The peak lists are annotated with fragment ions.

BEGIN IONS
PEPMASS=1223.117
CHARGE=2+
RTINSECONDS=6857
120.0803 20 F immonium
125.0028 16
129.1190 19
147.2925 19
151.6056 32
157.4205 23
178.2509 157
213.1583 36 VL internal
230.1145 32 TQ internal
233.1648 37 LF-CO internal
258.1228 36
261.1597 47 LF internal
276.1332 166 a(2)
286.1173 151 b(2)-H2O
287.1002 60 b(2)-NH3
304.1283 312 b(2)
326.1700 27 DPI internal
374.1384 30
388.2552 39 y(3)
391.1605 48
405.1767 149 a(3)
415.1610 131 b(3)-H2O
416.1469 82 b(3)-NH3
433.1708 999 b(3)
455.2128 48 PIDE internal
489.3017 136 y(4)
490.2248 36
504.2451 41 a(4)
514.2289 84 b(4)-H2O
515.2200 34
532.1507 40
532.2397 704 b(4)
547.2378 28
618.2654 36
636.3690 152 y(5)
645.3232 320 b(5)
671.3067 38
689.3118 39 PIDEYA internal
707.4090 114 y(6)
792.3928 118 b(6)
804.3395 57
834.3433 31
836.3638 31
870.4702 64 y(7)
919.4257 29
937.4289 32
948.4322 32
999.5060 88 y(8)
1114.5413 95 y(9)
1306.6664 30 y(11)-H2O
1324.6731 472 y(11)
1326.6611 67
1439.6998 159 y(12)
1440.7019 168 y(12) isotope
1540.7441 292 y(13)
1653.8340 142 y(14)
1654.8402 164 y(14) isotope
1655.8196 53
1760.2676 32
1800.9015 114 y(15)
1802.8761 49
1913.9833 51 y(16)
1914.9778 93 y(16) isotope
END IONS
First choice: [Acetyl]-NFEVLFLTDPIDEYAFTQLK (moderate)
Measured neutral mass: 2444.219 Da

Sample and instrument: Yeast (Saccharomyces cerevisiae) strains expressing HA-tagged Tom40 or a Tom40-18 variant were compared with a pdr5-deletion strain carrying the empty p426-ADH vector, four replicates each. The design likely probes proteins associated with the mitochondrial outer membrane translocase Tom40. The sample: organism: Saccharomyces cerevisiae. Digested with trypsin. Peptides were fragmented with HCD.